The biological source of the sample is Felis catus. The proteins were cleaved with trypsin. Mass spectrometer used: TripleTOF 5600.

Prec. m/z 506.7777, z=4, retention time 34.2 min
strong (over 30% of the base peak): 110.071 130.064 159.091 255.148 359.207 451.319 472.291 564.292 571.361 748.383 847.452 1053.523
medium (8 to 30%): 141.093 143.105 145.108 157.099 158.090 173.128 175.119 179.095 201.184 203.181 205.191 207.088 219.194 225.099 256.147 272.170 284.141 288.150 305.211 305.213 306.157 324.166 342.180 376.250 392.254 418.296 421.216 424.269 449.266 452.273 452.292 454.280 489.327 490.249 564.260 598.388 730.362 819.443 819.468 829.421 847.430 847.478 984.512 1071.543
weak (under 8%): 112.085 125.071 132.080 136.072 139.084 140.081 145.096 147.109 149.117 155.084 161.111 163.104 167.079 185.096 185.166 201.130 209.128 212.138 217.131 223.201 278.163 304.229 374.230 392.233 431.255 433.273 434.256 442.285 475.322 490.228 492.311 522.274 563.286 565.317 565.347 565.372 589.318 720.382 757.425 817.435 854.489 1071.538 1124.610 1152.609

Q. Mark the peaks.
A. 110.071 (imm H) | 112.085 (imm R-17) | 158.090 (y1-17) | 159.091 (imm W) | 175.119 (y1) | 207.088 (internal HS-18) | 225.099 (internal HS) | 255.148 (y2-17) | 256.147 (internal PW-28) | 272.170 (y2) | 284.141 (internal PW) | 305.213 (intact tag) | 306.157 (internal SVH-18) | 324.166 (internal SVH) | 342.180 (y3-17) | 359.207 (y3) | 431.255 (b2-18) | 449.266 (b2) | 454.280 (y4-18) | 472.291 (y4) | 564.292 (b3) | 571.361 (y5) | 589.318 (y10(2+)) | 720.382 (a5) | 730.362 (b5-18) | 748.383 (b5) | 757.425 (y6) | 829.421 (b6-18) | 847.452 (b6) | 854.489 (y7) | 984.512 (b7) | 1053.523 (b8-18) | 1071.538 (b8) | 1152.609 (b9-18)

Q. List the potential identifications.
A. (+304.21)-SGDPSVHSVPWVLSPR 99%

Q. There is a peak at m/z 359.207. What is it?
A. The peak at m/z 359.207 belongs to y3, i.e. the last 3 residues (SPR), charge 1+.

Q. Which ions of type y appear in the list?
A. y1, y2, y3, y4, y5, y6, y7 and y10.

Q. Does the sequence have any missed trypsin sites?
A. It has none.